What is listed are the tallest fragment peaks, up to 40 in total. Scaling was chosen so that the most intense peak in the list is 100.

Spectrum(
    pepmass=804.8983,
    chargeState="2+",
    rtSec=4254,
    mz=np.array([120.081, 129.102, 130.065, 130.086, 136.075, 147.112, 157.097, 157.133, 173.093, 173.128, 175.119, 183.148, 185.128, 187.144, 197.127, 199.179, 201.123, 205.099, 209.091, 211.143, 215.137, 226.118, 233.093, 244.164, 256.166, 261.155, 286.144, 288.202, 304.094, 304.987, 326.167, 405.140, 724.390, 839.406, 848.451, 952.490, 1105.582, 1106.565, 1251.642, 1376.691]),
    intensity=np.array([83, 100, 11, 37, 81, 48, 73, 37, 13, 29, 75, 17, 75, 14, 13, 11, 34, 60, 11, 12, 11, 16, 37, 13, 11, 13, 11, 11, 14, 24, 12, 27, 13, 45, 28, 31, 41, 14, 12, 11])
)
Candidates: {"TMGDVGTVMSLEQIK": 0.90}
Molecular formula: C67H117N17O24S2; Theoretical neutral mass: 1607.7899 Da; Precursor mass error: -4.9 ppm; Share of listed intensity explained: 33%; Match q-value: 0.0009; Precursor neutral mass: 1607.782 Da; Order not shown by the fragments: T1-M2, G3-D4, G6-V8, M9-I14
Interpreted peaks: 129.102 [y1-H2O], 130.086 [y1-NH3], 147.112 [y1], 205.099 [a2], 233.093 [b2], 304.094 [int MGD], 405.140 [b4], 848.451 [y7], 1105.582 [y10], 1376.691 [y13]

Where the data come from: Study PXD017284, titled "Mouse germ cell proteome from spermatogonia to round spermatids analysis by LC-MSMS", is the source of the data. The specimen is from Mus musculus. Enzymatic digestion was performed using trypsin. How were the spectra acquired? On Q Exactive HF, using HCD.